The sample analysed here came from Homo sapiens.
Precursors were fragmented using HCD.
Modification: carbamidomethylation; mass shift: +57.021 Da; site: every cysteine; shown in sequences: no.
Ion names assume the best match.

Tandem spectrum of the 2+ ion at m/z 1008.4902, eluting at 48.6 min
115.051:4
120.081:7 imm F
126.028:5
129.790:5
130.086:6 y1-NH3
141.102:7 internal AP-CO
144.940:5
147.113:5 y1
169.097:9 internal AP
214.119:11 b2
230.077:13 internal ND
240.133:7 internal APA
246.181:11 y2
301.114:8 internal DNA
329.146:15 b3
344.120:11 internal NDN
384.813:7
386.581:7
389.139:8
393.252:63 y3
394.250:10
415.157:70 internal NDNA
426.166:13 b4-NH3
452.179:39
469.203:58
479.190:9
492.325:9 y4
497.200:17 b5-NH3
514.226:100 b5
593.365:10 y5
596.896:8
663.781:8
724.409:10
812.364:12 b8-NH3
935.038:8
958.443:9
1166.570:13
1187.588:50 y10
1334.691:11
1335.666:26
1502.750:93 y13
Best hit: VNDNAPAFSQSEYTVFVK - almost certain
Modifications: none
Formula: C91H134N22O30
Monoisotopic mass: 2014.9636 Da
Bond coverage: 9 of 17
Source protein: Protocadherin alpha-3 (PCDHA3, Q9Y5H8)
Position in protein: 448-465
Organism: Homo sapiens
Measured neutral mass: 2014.966 Da
Order not fixed by the main ion series: V1-N2, N4-A5, P6-F8, S9-Y13